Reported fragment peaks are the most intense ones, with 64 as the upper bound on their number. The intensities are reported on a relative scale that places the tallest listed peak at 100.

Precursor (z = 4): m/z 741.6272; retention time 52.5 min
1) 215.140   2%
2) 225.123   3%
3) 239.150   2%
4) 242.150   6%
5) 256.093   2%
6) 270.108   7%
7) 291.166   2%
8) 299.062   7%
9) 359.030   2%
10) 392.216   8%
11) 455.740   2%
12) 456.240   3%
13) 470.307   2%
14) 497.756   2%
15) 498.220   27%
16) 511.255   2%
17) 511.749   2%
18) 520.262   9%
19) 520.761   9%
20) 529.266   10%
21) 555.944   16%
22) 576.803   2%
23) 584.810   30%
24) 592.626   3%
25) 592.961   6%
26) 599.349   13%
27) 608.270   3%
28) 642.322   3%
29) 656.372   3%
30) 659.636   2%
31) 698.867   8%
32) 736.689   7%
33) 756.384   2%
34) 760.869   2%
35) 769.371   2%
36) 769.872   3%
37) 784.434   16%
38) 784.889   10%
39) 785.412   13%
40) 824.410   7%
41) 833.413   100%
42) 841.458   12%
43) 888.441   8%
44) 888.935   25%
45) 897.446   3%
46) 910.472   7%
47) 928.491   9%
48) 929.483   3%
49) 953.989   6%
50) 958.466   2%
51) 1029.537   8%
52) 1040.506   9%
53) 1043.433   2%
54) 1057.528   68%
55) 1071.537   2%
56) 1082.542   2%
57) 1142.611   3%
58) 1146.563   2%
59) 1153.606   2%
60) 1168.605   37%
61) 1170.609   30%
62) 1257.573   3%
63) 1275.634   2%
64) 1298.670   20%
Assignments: 291.166 = y(3), 392.216 = y(4), 958.466 = y(9), 1071.537 = y(10), 1168.605 = y(11), 584.810 = y(11)^2+, 642.322 = y(12)^2+, 698.867 = y(13)^2+, 756.384 = y(14)^2+, 784.889 = y(15)^2+, 833.413 = y(16)^2+, 555.944 = y(16)^3+, 897.446 = y(17)^2+, 953.989 = y(18)^2+, 470.307 = b(4), 599.349 = b(5), 656.372 = b(6), 784.434 = b(7), 841.458 = b(8), 928.491 = b(9), 1057.528 = b(10), 529.266 = b(10)^2+, 1170.609 = b(11), 1298.670 = b(12), 1153.606 = b(22)^2+, 888.441 = y(17)-18^2+, 888.935 = y(17)-17^2+, 239.150 = b(2)-17, 824.410 = b(8)-17, 910.472 = b(9)-18, 455.740 = b(9)-18^2+, 456.240 = b(9)-17^2+, 1040.506 = b(10)-17, 520.262 = b(10)-18^2+, 520.761 = b(10)-17^2+, 576.803 = b(11)-18^2+, 1029.537 = a(10), 1142.611 = a(11), 215.140 = int LT, 242.150 = int IQ, 270.108 = int PGD, 498.220 = int PGDLD
Best candidate: VRLTEGQGSEIQPGDLDPLSRGHETSGK
Chance of being right: 99%
Alternatives: none close
Calculated mass: 2962.4744 Da | Precursor mass error: +1.8 ppm | Cleavages seen: 19 of 27 | Observed mass: 2962.480 Da | Residues the ladder does not order: V1-T4, S20-G22, H23-E24, S26-K28

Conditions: The sample was taken from Homo sapiens. Conditions of this sample: strain: U2OS; treatment: hydroxyurea; time: 2 h; extract: His10-SUMO-2 conjugate purification (denaturing). The peptides result from digestion with trypsin. The technique used to fragment the peptides was HCD.